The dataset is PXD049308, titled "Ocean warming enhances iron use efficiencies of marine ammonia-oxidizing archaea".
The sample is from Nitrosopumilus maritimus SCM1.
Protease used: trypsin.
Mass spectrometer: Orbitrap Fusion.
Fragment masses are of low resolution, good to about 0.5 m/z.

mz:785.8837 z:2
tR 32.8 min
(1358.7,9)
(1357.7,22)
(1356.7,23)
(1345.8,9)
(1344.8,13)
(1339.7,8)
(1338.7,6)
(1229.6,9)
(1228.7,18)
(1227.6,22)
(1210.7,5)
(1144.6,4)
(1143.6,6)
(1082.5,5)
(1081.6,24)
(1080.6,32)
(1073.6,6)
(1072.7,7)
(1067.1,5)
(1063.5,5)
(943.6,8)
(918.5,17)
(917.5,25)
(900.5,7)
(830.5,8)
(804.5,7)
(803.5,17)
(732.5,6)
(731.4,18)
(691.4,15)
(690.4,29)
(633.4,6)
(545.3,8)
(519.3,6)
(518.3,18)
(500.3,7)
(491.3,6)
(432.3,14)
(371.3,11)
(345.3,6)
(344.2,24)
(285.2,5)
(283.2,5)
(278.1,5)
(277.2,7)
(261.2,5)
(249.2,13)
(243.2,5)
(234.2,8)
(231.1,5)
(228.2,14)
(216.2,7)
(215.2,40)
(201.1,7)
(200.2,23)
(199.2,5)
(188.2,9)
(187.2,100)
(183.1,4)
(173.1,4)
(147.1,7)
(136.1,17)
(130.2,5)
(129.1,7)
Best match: TIEFYNLGDFHSK
P(correct): 99%
Also possible: none close
Modified residues: none
Molecular formula: C73H103N17O22
Calculated mass: 1569.7464 Da
Error: +4.1 ppm
Bonds covered: 11 of 12
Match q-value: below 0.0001
From protein: Beta-lactamase domain protein (Nmar_1358, A9A2L5)
Protein positions: 339-351
Organism: Nitrosopumilus maritimus
Observed mass: 1569.753 Da
Order not fixed by the main ion series: T1-I2
Fragment assignments: 187.2 (a_2); 215.2 (b_2); 1080.6 (y_9); 690.4 (y_6); 917.5 (y_8); 344.2 (b_3); 1081.6 (y_9+i); 1356.7 (y_11); 1357.7 (y_11+i); 1227.6 (y_10); 1228.7 (y_10+i); 518.3 (y_4); 803.5 (y_7); 136.1 (Imm-Y); 918.5 (y_8+i); 691.4 (y_6+i); 371.3 (y_3); 1339.7 (y_11-NH3); 234.2 (y_2); 147.1 (y_1); 900.5 (y_8-NH3); 500.3 (y_4-H2O); 804.5 (y_7+i); 129.1 (y_1-H2O); 491.3 (b_4); 1338.7 (y_11-H2O); 519.3 (y_4+i); 633.4 (y_5); 1063.5 (y_9-NH3); 1210.7 (y_10-NH3)